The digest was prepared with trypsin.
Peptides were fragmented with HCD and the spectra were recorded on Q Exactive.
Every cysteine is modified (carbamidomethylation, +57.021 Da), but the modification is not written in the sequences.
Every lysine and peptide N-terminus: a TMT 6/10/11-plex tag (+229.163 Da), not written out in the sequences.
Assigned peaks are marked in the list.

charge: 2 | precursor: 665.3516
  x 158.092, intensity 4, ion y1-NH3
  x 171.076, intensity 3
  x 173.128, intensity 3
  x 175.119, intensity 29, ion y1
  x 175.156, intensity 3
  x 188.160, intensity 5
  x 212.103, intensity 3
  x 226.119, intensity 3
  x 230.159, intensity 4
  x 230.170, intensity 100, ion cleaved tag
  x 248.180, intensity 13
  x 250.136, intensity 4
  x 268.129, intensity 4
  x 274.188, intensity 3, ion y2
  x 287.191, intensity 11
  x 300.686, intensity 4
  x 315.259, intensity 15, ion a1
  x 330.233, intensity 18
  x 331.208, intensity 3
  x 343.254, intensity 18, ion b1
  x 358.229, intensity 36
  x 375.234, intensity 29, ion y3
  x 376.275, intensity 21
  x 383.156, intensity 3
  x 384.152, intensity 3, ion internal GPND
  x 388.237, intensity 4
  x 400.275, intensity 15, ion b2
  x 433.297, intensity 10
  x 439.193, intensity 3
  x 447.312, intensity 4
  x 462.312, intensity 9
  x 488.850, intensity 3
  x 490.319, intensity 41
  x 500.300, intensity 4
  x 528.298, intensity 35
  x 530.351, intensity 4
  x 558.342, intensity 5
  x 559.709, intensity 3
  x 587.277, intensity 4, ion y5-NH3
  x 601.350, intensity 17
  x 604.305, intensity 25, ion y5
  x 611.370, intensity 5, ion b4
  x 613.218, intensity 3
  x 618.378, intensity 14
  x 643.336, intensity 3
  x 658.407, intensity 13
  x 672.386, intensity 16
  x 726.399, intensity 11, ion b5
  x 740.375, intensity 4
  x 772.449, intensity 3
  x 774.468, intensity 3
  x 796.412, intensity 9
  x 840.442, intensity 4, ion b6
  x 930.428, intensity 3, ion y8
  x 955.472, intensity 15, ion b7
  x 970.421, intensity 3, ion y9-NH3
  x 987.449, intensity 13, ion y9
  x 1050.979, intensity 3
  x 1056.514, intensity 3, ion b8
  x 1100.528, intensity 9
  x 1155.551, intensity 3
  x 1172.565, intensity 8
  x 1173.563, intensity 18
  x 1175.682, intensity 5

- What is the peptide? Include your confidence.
  LGPNDNDTVR
Confidence: confident
Probable second peptide in the scan: GTGLNPNAK, charge 2, m/z 665.40; its peaks: y1 376.28, b2 388.24, y2 447.31, b4 558.34, y4 658.41, b5 672.39, y5 772.45